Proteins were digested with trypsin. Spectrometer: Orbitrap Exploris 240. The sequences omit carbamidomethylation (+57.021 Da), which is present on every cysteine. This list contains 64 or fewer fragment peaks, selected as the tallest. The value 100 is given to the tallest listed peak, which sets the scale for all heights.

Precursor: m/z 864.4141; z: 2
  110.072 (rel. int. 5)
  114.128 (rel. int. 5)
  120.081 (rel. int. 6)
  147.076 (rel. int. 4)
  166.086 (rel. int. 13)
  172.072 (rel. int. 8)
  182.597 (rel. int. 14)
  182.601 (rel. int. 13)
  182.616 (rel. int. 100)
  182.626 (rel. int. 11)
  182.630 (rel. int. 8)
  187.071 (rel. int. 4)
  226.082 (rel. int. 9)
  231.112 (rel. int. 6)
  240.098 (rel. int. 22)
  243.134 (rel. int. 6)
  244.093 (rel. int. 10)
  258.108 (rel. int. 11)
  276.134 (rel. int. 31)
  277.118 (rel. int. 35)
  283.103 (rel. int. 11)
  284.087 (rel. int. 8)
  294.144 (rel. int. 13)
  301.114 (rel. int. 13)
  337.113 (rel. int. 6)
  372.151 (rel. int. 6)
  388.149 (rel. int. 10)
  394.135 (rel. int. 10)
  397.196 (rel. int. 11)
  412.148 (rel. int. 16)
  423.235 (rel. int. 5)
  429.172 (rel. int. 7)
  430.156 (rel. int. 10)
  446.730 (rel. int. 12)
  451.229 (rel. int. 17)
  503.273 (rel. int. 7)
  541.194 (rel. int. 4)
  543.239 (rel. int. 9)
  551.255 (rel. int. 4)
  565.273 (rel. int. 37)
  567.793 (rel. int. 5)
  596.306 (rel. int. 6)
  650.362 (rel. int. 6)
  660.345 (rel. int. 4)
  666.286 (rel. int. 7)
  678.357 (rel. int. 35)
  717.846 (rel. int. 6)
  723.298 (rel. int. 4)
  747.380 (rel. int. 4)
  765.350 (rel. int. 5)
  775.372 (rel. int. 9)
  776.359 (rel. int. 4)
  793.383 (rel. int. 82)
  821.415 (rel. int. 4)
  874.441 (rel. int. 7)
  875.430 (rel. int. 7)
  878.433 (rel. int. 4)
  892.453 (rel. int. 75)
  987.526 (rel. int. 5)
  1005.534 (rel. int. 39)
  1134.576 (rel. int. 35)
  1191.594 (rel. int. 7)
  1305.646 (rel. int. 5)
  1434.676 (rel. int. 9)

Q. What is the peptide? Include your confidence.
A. LGEHNIEVLEGNEQF, 0.99

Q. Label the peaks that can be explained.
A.
mz,ion
166.09,y1
294.14,y2
723.30,y6
551.26,b5
793.38,b7
397.20,b7^2
892.45,b8
446.73,b8^2
1005.53,b9
503.27,b9^2
1134.58,b10
567.79,b10^2
1191.59,b11
596.31,b11^2
1305.65,b12
1434.68,b13
717.85,b13^2
276.13,y2-H2O
277.12,y2-NH3
775.37,b7-H2O
776.36,b7-NH3
874.44,b8-H2O
875.43,b8-NH3
987.53,b9-H2O
172.07,internal GN
187.07,internal GE
226.08,internal NE-H2O
240.10,internal EQ-H2O
243.13,internal IE
244.09,internal NE
258.11,internal EQ
283.10,internal EGN-H2O
301.11,internal EGN
372.15,internal NEQ
429.17,internal GNEQ
430.16,internal EGNE
110.07,immonium H
120.08,immonium F

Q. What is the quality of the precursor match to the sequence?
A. Against the calculated m/z of 864.4154, the error is -1.5 ppm.

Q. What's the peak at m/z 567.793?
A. m/z 567.793: b10^2, the first 10 residues (LGEHNIEVLE), charge 2+.

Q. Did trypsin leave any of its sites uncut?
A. Missed cleavages: none.

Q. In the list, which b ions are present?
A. b5, b7, b8, b9, b10, b11, b12 and b13.